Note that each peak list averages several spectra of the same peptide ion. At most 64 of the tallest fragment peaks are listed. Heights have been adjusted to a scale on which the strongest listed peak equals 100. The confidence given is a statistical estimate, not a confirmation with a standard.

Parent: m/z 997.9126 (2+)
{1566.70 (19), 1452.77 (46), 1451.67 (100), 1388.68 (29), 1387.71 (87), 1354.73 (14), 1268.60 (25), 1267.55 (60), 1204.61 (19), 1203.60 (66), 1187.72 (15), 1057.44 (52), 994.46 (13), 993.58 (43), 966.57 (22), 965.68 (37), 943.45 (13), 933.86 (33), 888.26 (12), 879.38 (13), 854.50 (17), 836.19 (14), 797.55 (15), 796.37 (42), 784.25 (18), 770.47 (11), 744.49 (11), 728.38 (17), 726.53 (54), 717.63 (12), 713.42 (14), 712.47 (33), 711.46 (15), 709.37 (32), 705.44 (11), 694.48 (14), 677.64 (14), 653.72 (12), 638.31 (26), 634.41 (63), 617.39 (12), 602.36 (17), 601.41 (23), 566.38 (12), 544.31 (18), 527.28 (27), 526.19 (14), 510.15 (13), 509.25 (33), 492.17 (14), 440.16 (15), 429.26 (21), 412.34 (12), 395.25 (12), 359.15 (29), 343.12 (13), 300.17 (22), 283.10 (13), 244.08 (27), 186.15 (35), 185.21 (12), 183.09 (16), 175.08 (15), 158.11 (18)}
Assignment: NANEDPSPINM[+15.9949]SAEC[+57.0215]SSR - 0.99
Modified residues: oxidation on M11 and carbamidomethylation on C15
Order not shown by the fragments: N1-A2, P8-I9, C15-S17
Matched peaks:
* 1451.67 = y13+
* 634.41 = y11++
* 1267.55 = y11+
* 726.53 = y13++
* 1057.44 = y9+
* 1452.77 = y13+ M+1
* 796.37 = y7+
* 186.15 = b2+
* 509.25 = y4+
* 709.37 = y6+
* 527.28 = b5-NH3+
* 244.08 = y2-H2O+
* 638.31 = y5+
* 300.17 = b3+
* 429.26 = b4+
* 1566.70 = y14+
* 158.11 = a2+ or y1-NH3+
* 544.31 = b5+
* 728.38 = b7+
* 175.08 = y1+
* 797.55 = y7+ M+1
* 492.17 = y4-NH3+
* 526.19 = b5-H2O+
* 1354.73 = y12+
* 943.45 = y8+
* 283.10 = b3-NH3+
* 510.15 = y4+ M+1
* 412.34 = b4-NH3+

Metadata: Origin (species): Zea mays. These are HCD spectra. Fragment m/z values are accurate only to about 0.5.